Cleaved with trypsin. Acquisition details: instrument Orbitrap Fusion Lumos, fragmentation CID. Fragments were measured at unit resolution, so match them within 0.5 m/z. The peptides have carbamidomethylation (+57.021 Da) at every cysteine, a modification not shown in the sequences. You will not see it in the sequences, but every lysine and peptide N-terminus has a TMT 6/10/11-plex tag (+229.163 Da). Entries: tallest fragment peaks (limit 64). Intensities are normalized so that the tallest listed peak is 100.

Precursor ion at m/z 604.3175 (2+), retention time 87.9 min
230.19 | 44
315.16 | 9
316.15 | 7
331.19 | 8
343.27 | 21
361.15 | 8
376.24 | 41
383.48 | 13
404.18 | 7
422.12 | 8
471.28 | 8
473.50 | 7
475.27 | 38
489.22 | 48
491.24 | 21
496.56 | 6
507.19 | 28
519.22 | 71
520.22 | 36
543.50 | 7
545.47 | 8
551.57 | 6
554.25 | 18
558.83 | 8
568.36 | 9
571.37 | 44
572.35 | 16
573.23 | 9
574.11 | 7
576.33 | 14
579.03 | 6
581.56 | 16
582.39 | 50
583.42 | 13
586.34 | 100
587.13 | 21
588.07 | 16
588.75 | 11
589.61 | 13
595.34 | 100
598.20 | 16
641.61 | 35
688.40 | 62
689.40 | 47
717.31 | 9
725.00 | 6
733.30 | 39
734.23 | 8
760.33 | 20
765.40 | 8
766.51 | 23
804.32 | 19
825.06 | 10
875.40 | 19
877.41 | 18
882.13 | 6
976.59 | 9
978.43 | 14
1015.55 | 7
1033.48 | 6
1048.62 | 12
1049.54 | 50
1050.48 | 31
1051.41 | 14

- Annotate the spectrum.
  * 315.16 = y(3)-H2O
* 331.19 = b(1)
* 404.18 = y(4)
* 475.27 = y(5)
* 491.24 = b(2)
* 576.33 = a(3)
* 586.34 = b(3)-H2O
* 595.34 = prec-H2O(2+)
* 717.31 = y(7)
* 733.30 = b(4)
* 734.23 = b(4) iso1
* 804.32 = b(5)
* 875.40 = b(6)
* 877.41 = y(8)
* 976.59 = b(7)
* 1015.55 = b(8)-H2O
* 1033.48 = b(8)

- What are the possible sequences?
  #1 TCLEAATGR - 99%

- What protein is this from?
  Aminopeptidase B (Rnpep, O09175), residues 368 to 376.